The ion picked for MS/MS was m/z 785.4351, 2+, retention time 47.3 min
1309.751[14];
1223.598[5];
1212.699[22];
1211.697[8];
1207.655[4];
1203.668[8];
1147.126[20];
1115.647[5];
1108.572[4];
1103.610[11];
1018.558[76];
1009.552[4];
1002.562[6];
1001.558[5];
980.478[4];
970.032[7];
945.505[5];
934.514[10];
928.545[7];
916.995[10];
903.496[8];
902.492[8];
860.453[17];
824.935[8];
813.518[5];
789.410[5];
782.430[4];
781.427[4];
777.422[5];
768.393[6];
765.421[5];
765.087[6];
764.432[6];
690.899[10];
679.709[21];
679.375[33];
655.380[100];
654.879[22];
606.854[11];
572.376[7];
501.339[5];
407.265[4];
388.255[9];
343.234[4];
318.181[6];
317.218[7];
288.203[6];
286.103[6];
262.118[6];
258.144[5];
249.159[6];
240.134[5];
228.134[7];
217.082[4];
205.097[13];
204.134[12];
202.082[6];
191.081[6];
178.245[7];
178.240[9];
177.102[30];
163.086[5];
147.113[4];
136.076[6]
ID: (+43.01)-FAPPLVIKEDELR [outside chance, 35%]
Neutral mass: 1568.856 Da
Fragment matches: a1+ = 163.09; b1+ = 191.08; b2+ = 262.12; y2+ = 288.20; y11++ = 654.88; y6+ = 789.41; y7+ = 902.49; y7+ M+1 = 903.50; y8+ = 1001.56; y10+ = 1211.70

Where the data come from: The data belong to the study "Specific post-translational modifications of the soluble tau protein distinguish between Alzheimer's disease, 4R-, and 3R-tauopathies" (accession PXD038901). Source organism: Homo sapiens. Sample conditions: material: post mortem brain cortex. Digestion was done with trypsin. The peptide ions were fragmented by HCD; the mass spectrometer was Orbitrap Fusion Lumos.